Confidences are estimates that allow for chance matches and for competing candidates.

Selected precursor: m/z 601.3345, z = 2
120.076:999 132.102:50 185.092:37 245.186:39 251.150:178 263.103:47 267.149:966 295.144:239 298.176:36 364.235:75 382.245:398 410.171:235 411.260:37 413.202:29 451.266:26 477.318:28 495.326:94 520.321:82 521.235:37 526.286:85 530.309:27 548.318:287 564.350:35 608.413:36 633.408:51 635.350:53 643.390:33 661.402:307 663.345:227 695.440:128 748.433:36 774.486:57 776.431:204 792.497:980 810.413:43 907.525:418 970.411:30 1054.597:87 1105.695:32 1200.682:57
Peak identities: 792.50 y7; 267.15 a2; 907.53 y8; 382.25 y3; 661.40 internal-PSLLHL; 548.32 internal-PSLLH; 295.14 b2; 410.17 b3; 251.15 internal-LH; 695.44 y6; 495.33 y4; 1054.60 y9; 364.24 y3-H2O; 774.49 y7-H2O; 132.10 y1; 263.10 internal-FD; 245.19 y2; 411.26 internal-PSLL; 185.09 internal-PS; 608.41 y5; 298.18 internal-PSL; 413.20 internal-DPSL; 477.32 y4-H2O; 451.27 internal-SLLH
ID: FFDPSLLHLL (0.99)
Chemical formula: C60H88N12O14
Error: +0.1 ppm
Matched intensity: 70%
Bond coverage: 9 of 9
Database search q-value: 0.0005
Protein match: GPI-anchor transamidase component PIGS (PIGS, Q96S52)

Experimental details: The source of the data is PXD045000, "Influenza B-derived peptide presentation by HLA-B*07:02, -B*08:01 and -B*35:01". Source organism: Homo sapiens. The sample: strain: C1R.B*07:02; material: B-lymphoblastoid cells; genotype: transfected with HLA-B*07:02; treatment: uninfected; extract: HLA class I peptides immunopurified with W6/32 antibody; fraction: pool 3. Enzyme field: none; sample not digested. The instrument was Q Exactive.